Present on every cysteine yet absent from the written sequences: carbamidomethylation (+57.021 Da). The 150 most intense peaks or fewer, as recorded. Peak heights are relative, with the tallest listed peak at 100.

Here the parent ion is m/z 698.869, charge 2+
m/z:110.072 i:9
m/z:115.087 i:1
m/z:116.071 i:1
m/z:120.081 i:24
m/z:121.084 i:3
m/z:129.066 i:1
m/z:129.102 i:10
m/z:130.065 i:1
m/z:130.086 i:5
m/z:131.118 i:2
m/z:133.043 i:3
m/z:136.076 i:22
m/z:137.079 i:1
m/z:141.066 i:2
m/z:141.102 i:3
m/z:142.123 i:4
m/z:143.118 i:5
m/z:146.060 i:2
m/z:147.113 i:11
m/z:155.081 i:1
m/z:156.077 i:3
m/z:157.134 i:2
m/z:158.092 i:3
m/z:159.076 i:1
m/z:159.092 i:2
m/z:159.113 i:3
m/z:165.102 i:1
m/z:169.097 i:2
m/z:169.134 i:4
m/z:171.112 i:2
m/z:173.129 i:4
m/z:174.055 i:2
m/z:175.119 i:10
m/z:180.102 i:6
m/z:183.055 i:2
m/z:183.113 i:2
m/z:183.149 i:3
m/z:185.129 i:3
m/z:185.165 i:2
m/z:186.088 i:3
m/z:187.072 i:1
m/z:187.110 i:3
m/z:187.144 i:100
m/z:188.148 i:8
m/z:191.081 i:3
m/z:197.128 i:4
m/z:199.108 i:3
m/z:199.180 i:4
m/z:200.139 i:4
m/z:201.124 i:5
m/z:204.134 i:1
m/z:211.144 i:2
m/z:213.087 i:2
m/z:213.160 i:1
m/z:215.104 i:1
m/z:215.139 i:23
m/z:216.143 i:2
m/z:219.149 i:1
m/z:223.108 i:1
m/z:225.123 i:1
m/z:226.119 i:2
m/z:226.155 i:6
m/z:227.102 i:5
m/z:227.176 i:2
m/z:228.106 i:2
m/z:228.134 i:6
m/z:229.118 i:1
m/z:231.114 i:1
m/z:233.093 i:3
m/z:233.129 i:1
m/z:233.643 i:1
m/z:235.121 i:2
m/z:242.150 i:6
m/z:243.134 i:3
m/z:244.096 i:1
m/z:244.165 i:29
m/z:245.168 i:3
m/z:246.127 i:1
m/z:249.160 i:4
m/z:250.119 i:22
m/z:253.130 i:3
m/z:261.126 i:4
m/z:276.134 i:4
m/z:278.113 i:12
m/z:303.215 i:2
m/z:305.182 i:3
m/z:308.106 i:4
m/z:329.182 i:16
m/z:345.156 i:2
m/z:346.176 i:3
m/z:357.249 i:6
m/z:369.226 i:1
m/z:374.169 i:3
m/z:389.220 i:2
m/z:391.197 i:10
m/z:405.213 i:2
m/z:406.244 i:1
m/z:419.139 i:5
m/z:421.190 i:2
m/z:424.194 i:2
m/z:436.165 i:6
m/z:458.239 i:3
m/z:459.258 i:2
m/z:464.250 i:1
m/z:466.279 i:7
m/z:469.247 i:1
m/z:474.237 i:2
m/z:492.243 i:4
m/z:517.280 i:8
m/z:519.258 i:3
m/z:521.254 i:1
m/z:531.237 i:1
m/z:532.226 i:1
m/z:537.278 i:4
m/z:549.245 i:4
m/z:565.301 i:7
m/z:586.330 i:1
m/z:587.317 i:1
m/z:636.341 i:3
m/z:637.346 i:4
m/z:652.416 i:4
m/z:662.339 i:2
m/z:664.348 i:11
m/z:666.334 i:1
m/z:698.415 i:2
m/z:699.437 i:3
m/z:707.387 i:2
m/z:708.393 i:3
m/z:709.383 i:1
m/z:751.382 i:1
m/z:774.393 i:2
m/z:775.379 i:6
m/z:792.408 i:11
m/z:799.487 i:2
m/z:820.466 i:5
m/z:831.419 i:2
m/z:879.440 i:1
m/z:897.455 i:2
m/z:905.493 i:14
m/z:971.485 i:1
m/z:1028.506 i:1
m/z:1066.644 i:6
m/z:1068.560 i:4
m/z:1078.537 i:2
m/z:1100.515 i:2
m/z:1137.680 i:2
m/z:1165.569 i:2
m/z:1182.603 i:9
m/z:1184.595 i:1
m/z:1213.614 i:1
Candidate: TINYLQFCLPK
Confidence: 99%
Other possibilities: none found
Modified residues: only the fixed ones | Molecular formula: C65H101N15O17S | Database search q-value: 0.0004 | Organism: Spodoptera frugiperda | Neutral mass: 1395.723 Da | Order not fixed by the main ion series: T1-I2
Labelled peaks:
- Imm-F, 120.081
- Imm-F isotope, 121.084
- y1-H2O, 129.102
- y1-NH3, 130.086
- Imm-C(cam), 133.043
- Imm-Y, 136.076
- Imm-Y isotope, 137.079
- y1, 147.113
- LP-CO internal, 183.149
- a2, 187.144
- a2 isotope, 188.148
- b2-H2O, 197.128
- IN-CO internal, 200.139
- LP internal, 211.144
- b2, 215.139
- b2 isotope, 216.143
- y2-H2O, 226.155
- IN internal, 228.134
- LQ internal, 242.150
- y2, 244.165
- y2 isotope, 245.168
- NY-CO internal, 250.119
- QF internal, 276.134
- NY internal, 278.113
- FC internal, 308.106
- b3, 329.182
- y3, 357.249
- LQF internal, 389.220
- INY internal, 391.197
- YLQ internal, 405.213
- FCL internal, 421.190
- QFC internal, 436.165
- a4, 464.250
- b4-H2O, 474.237
- b4, 492.243
- y4, 517.280
- NYLQ internal, 519.258
- LQFC internal, 549.245
- b5-H2O, 587.317
- y5, 664.348
- y6-NH3, 775.379
- y6, 792.408
- y7, 905.493
- y8, 1068.560
- y9-NH3, 1165.569
- y9, 1182.603

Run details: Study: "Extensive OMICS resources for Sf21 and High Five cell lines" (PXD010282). Species in the dataset: Spodoptera frugiperda and Trichoplusia ni. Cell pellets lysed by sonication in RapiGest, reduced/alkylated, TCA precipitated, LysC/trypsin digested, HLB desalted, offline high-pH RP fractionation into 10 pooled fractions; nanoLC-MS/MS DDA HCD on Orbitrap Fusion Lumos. Conditions of this sample: strain: Sf21; material: cells; extract: tryptic peptides, high pH reversed-phase prefractionated; method: MaxQuant Andromeda peak list, HCD FTMS. Digestion of the proteins employed trypsin. Fragment m/z values are singly charged equivalents where a charge could be assigned, and as recorded otherwise.